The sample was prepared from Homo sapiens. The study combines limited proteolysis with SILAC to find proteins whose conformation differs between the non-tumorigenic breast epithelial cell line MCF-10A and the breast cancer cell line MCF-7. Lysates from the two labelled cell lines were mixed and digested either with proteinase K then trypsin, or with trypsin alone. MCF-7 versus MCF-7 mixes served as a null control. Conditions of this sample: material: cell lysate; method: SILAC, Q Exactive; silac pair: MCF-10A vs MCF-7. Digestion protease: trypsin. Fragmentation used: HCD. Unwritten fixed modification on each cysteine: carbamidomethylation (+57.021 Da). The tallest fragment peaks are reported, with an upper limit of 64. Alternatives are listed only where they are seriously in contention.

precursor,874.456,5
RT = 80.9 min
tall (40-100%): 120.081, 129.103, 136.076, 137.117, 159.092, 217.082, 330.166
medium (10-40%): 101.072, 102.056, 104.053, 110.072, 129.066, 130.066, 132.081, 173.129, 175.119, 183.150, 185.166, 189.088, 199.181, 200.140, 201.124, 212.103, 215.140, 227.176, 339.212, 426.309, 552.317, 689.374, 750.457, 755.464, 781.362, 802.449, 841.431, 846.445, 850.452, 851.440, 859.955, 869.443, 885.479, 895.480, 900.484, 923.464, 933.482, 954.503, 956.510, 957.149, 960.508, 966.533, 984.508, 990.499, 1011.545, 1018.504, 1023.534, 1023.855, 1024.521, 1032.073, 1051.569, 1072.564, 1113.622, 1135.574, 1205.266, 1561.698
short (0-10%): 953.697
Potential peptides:
* SELIAKIPNFWVTTFVNHPQVSALLGEEDEEALHYLTR selected as M+1 (fairly confident)
Modifications: none | Elemental formula: C200H304N50O60 | Intensity explained: 58% | From protein: Protein SET (SET, Q01105) | Residues: 85-122 | Taxon: Homo sapiens | Measured neutral mass: 4367.244 Da (M+1 peak)
Peak annotations: immonium F (120.08) | immonium W (159.09) | b2 (217.08) | immonium Y (136.08) | b3 (330.17) | y26³⁺ (990.50) | y4 (552.32) | int. VT (201.12) | y5 (689.37) | int. AK (200.14) | immonium H (110.07) | a2 (189.09) | y27³⁺ (1023.53) | y20²⁺ (1135.57) | immonium Q (101.07) | int. PN (212.10) | immonium E (102.06) | b10 (1113.62) | int. LI-CO (199.18) | int. LI (227.18) | y6 (802.45) | y13²⁺ (781.36) | y1 (175.12) | b7 (755.46) | int. LT (215.14) | int. VT-CO (173.13) | int. LIAK (426.31) | y13 (1561.70) | y8-H2O (984.51)